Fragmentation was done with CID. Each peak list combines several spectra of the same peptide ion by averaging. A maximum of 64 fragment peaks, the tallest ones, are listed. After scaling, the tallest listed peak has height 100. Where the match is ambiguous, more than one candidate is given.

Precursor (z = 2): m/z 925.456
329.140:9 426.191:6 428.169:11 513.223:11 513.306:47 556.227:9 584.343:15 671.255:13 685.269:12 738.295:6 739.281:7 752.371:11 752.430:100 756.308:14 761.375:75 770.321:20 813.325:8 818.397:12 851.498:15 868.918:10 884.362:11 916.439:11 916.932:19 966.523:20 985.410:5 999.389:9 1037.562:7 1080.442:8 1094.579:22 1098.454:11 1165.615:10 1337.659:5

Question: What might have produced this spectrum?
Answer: (+42.01)-ATNPSN(+0.98)GAGADVPAAPAAVR [99%]

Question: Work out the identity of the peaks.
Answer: 513.306 -> y5, 584.343 -> y6, 752.430 -> y8, 851.498 -> y9, 966.523 -> y10, 1037.562 -> y11, 1094.579 -> y12, 1165.615 -> y13, 1337.659 -> y15, 761.375 -> y17 2+, 818.397 -> y18 2+, 868.918 -> y19 2+, 329.140 -> b3, 426.191 -> b4, 513.223 -> b5, 685.269 -> b7, 756.308 -> b8, 813.325 -> b9, 884.362 -> b10, 999.389 -> b11, 1098.454 -> b12, 752.371 -> y17-H2O 2+, 738.295 -> b8-H2O, 739.281 -> b8-NH3, 1080.442 -> b12-H2O, 916.439 -> precursor-H2O 2+, 916.932 -> precursor-NH3 2+, 428.169 -> internal PSN(+0.98)GA

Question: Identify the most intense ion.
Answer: m/z 752.430 is identified as y8, representing the last 8 residues (PAAPAAVR), charge 1+.

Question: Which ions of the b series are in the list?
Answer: b3, b4, b5, b7, b8, b9, b10, b11 and b12.

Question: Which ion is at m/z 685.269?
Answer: m/z 685.269, ion b7, the first 7 residues (ATNPSNG), charge 1+.

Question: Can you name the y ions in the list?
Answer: y5, y6, y8, y9, y10, y11, y12, y13, y15, y17, y18 and y19.